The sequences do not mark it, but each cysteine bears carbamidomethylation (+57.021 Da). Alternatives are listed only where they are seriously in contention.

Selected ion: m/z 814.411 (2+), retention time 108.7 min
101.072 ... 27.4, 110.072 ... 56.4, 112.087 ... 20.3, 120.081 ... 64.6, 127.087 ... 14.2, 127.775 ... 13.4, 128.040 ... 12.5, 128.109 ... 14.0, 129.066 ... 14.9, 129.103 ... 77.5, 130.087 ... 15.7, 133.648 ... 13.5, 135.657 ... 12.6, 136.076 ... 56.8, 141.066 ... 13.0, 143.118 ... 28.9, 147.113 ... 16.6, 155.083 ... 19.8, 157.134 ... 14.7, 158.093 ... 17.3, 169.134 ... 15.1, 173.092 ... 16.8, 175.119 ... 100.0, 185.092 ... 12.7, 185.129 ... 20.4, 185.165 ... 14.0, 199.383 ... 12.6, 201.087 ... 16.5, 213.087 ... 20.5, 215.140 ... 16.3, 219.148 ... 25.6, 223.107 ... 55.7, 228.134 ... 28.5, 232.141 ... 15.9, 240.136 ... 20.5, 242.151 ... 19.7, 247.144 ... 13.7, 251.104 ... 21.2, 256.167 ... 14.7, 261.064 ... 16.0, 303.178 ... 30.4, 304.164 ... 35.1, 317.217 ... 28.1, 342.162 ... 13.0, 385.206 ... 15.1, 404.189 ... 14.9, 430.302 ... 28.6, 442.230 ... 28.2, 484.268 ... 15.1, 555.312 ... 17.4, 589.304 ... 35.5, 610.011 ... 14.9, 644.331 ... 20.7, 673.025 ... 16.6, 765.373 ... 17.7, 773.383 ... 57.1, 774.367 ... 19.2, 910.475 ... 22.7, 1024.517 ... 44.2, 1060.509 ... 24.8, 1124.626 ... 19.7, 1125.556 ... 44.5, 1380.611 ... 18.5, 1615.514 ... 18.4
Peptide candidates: {"VFGAQTGGHDELLAGR": 0.99}
Calculated mass: 1626.8114 Da; From protein: histidine kinase (L490_2335, A0ABR4RHF2); Precursor neutral mass: 1626.807 Da
Matched peaks: 101.072 immonium Q; 110.072 immonium H; 112.087 immonium R-NH3; 120.081 immonium F; 158.093 y(1)-NH3; 175.119 y(1); 219.148 a(2); 232.141 y(2); 242.151 int. LAG; 247.144 b(2); 303.178 y(3); 304.164 b(3); 910.475 y(8); 1024.517 y(10); 1125.556 y(11)

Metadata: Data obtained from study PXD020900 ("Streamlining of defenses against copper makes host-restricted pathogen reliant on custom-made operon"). The sample material stems from Bordetella bronchiseptica. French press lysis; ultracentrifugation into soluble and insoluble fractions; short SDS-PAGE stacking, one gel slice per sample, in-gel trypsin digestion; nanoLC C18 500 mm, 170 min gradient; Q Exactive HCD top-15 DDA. Sample conditions: material: cells; medium: Stainer-Scholte medium. The proteins had been digested by trypsin. Mass spectrometer: Q Exactive.